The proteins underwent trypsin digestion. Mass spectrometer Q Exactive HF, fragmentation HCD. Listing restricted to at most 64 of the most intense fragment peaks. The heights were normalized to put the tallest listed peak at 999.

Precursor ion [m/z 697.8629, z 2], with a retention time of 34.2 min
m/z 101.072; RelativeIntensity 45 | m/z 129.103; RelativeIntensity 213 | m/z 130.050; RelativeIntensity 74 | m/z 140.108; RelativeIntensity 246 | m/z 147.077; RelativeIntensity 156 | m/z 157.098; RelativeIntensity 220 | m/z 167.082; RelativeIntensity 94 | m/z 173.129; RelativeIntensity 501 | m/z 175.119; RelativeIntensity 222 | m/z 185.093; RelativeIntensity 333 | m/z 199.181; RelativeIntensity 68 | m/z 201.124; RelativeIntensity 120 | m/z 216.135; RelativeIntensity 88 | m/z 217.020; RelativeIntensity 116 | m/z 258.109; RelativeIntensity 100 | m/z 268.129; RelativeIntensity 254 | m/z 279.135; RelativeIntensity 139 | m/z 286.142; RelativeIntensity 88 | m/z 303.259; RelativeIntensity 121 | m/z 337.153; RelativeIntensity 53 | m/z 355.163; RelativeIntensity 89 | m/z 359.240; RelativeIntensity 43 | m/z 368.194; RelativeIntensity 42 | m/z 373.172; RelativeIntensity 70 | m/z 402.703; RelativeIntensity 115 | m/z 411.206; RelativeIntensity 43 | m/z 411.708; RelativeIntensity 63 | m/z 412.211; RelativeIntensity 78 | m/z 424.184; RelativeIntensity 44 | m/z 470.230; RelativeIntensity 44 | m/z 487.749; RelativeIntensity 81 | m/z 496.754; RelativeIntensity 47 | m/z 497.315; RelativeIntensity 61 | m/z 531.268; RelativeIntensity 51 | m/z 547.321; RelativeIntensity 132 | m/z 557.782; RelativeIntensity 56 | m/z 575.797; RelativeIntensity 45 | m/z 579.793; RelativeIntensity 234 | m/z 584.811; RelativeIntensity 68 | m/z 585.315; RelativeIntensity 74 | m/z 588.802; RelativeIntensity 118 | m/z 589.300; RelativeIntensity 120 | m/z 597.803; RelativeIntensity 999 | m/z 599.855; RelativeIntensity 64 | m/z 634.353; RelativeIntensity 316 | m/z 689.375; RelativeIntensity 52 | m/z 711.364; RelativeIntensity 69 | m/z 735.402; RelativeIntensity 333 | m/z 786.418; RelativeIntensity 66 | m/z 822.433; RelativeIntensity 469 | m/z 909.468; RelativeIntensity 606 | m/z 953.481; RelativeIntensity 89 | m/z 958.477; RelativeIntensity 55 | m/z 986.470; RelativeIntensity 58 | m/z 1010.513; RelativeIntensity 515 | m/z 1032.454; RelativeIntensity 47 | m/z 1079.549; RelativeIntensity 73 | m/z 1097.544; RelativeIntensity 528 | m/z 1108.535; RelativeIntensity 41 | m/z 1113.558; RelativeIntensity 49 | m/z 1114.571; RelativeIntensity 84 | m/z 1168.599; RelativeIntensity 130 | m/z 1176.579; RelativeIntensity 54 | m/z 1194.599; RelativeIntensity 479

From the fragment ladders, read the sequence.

The 2+ precursor at m/z 697.8629 corresponds to a neutral mass of 1393.711 Da.

y series, reading in from the C-terminus, initial value water plus a proton (19.018):
y1 175.119: +156.101 = R
y? 359.240: +184.121 = a gap that may be A + L/I (this step gives no order)
y? 547.321: +188.081 = a gap that may be G + M, or S + T (this step gives no order)
y? 634.353: +87.032 = S
y? 735.402: +101.049 = T
y? 822.433: +87.031 = S
y? 909.468: +87.035 = S
y? 1010.513: +101.045 = T
y? 1097.544: +87.031 = S
y? 1194.599: +97.055 = P
Last y ion to MH+: 200.12 = a gap that may be L/I + S, or T + V (this step gives no order)

The steps fix [200.12 Da]PSTSSTS[188.081 Da][184.121 Da]R, where a mass stands for residues that they leave open.

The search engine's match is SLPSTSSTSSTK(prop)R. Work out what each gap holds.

- SL: calculated 200.116, observed 200.12
- ST: calculated 188.080, observed 188.081
- K(prop): calculated 184.121, observed 184.121
Peptide mass: 1393.705 Da (calculated).

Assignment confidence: probable, 90%
Annotation: 597.803 [y11²⁺], 909.468 [y8], 1097.544 [y10], 1010.513 [y9], 173.129 [a2], 1194.599 [y11], 822.433 [y7], 185.093 [int PS], 735.402 [y6], 634.353 [y5], 268.129 [int PST-H2O], 175.119 [y1], 157.098 [int PS-CO], 547.321 [y4], 589.300 [y11-H2O²⁺ 13C], 201.124 [b2], 588.802 [y11-H2O²⁺], 167.082 [int PS-H2O], 286.142 [int PST], 373.172 [int PSTS], 1176.579 [y11-H2O], 496.754 [y9-H2O²⁺], 359.240 [y2]